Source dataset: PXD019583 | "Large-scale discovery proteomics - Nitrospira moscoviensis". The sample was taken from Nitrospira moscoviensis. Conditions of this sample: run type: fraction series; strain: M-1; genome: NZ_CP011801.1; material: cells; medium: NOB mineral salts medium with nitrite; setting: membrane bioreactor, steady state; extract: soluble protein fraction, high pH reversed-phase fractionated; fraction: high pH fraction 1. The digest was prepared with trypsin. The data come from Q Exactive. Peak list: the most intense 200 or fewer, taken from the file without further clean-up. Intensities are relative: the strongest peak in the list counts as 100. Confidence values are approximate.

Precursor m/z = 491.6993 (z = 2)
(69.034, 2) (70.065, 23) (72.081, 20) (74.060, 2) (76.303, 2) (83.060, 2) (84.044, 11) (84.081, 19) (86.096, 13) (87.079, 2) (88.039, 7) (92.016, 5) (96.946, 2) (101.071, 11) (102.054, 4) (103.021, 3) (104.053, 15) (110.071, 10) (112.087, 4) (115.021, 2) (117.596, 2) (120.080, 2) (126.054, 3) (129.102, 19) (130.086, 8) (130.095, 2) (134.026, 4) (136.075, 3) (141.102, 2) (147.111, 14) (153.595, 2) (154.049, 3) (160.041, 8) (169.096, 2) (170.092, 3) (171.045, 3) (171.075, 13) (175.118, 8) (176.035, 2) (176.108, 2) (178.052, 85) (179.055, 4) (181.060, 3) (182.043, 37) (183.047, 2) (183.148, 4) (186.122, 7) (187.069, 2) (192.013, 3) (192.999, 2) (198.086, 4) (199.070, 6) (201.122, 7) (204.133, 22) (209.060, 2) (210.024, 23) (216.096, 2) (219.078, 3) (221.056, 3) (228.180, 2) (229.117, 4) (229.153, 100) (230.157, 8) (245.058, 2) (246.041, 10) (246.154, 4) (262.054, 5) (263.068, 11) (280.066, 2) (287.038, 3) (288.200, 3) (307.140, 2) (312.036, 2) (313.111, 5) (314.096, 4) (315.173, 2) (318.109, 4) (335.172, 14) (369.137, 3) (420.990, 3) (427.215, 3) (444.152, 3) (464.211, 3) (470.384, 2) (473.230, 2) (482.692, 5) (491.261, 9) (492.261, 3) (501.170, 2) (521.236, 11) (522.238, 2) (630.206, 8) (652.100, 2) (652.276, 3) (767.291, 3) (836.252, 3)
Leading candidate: QSDMGEMGK
Match probability: 99%
Formula: C37H63N11O16S2 | Error: -5.6 ppm | Explained intensity: 27% | Backbone bonds with an ion: 7 of 8 | Source protein: Outer membrane lipoprotein-sorting protein (NITMOv2_1466, A0A0K2GAB4) | Protein's organism: Nitrospira moscoviensis | Measured neutral mass: 981.384 Da | Order taken from the database: Q1-S2
Explained peaks: y1 = 147.111, y2 = 204.133, y3 = 335.172, y4 = 464.211, y5 = 521.236, y6 = 652.276, b2 = 216.096, y1-H2O = 129.102, y1-NH3 = 130.086, y2-H2O = 186.122, b2-H2O = 198.086, b2-NH3 = 199.070, b3-H2O = 313.111, b3-NH3 = 314.096, b4-H2O = 444.152, b5-H2O = 501.170, a1 = 101.071, prec-H2O^2+ = 482.692, immonium E-H2O = 84.044, immonium K-NH3 = 84.081, immonium D = 88.039, immonium E = 102.054, immonium M = 104.053, y5 13C = 522.238